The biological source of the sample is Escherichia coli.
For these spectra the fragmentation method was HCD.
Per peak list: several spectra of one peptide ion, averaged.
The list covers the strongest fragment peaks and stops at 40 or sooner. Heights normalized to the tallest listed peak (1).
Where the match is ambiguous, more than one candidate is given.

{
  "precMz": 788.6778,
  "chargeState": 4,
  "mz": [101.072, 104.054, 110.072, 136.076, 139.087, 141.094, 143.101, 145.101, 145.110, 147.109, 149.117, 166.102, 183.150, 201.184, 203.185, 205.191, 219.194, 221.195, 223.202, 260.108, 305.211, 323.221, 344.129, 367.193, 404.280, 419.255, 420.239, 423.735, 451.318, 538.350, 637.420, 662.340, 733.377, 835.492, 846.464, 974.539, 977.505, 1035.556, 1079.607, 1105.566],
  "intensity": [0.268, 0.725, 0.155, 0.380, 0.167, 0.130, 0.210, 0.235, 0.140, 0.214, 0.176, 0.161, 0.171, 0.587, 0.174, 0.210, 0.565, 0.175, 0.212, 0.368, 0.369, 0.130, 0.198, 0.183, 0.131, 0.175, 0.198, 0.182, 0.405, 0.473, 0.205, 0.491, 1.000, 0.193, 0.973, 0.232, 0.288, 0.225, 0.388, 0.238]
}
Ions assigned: 733.377 [b5+] | 846.464 [b6+] | 104.054 [Imm-M] | 662.340 [b4+] | 538.350 [y2+] | 451.318 [y1+] | 1079.607 [y7+] | 136.076 [Imm-Y] | 305.211 [intact tag] | 260.108 [MQ internal] | 977.505 [b7+] | 101.072 [Imm-Q] | 1105.566 [b8+] | 974.539 [y12++] | 637.420 [y3+] | 344.129 [PMD internal] | 835.492 [y10++] | 419.255 [b1+]
Peptide matches:
1. (itraq8)-NAGDAIMQVYDGTK(itraq8)PMDVVSK(itraq8) [almost certain, 99%]
Elemental formula: C116[13C]21H227N34[15N]3O42S2
Calculated mass: 3150.6821 Da
Intensity explained: 61%
Source protein: 3'(2'),5'-bisphosphate nucleotidase CysQ (cysQ, P22255)
Residues the ladder does not order: A2-D4, Y10-D11, G12-K14, P15-V18